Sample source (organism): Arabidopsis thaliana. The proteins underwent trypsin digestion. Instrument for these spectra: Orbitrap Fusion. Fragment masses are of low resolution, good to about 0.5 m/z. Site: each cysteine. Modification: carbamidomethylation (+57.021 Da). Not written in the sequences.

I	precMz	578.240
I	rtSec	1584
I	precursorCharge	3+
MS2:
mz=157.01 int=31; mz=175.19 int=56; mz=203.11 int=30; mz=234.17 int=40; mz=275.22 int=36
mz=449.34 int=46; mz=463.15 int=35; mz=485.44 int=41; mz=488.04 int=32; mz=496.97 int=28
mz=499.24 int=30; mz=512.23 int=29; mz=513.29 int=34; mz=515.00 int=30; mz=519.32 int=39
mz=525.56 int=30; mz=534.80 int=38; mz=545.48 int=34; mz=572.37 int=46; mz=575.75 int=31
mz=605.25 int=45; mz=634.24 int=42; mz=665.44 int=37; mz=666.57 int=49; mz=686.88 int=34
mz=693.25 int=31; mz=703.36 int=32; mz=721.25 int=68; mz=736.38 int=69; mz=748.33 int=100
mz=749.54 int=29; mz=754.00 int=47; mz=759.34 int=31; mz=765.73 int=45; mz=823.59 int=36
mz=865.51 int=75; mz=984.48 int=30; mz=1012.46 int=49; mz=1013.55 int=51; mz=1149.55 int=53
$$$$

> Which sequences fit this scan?
SDDEHHFEASESGASK
Probability: 0.99

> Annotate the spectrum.
m/z 234.17: y2+
m/z 449.34: y5+
m/z 665.44: y7+
m/z 736.38: y8+
m/z 865.51: y9+
m/z 1012.46: y10+
m/z 1149.55: y11+
m/z 575.75: y11++
m/z 765.73: y14++
m/z 823.59: y15++
m/z 203.11: b2+
m/z 721.25: b6+
m/z 499.24: b8++
m/z 534.80: b9++
m/z 525.56: b9-H2O++
m/z 175.19: a2+
m/z 572.37: precursor-H2O+++

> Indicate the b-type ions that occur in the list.
b2, b6, b8 and b9.

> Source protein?
Eukaryotic translation initiation factor 5A-2 (ELF5A-2, Q93VP3), residues 2 to 17 (shared; other genes: 1).